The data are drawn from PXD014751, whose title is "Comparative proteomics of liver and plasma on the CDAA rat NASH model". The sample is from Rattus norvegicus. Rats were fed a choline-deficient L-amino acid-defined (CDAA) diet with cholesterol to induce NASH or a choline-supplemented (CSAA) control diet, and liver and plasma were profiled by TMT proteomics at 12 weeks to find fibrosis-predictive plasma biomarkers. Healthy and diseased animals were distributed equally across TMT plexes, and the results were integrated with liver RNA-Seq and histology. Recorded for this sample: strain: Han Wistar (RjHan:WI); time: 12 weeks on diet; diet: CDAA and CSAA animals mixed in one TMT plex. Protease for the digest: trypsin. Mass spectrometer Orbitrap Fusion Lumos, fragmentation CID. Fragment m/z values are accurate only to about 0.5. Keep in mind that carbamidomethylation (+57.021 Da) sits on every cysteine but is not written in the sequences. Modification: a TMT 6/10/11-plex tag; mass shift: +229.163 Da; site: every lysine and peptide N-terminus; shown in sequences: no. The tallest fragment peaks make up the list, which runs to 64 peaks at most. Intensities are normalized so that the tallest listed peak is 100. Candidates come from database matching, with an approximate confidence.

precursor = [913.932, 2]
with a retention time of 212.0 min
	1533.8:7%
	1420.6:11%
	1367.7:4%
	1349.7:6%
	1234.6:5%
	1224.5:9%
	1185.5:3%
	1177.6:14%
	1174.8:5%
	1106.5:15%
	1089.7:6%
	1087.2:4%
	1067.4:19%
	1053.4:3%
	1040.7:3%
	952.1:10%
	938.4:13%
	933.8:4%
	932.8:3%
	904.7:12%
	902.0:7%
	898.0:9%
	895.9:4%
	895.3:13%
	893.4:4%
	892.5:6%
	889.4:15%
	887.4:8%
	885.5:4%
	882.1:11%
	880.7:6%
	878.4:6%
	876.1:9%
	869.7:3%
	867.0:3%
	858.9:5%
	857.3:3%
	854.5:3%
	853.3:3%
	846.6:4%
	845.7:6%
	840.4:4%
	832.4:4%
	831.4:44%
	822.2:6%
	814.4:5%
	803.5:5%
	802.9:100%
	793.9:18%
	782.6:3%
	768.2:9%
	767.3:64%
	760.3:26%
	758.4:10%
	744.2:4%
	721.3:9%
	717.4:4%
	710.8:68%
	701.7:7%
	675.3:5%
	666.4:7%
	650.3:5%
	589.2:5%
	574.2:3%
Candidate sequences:
  MVNSVEGCAGDALAGF: 99%
Modifications: only the fixed ones | Formula: C74[13C]4H124N19[15N]O26S2 | Calculated monoisotopic mass: 1825.8542 Da | Cleavages seen: 9 of 15 | From protein: Triokinase/FMN cyclase (Tkfc, Q4KLZ6) | Location: 6-21 | Neutral mass: 1825.849 Da | Cleavage: one end was not made by the enzyme
Peak identities: b5 (760.3), y11 (1067.4), b8 (1106.5), b6 (889.4), b9 (1177.6), y10 (938.4), p-H2O++ (904.7), b12 (1420.6), y8 (721.3), b13 (1533.8), y7 (650.3), b10 (1234.6), y14 (1367.7), b3 (574.2)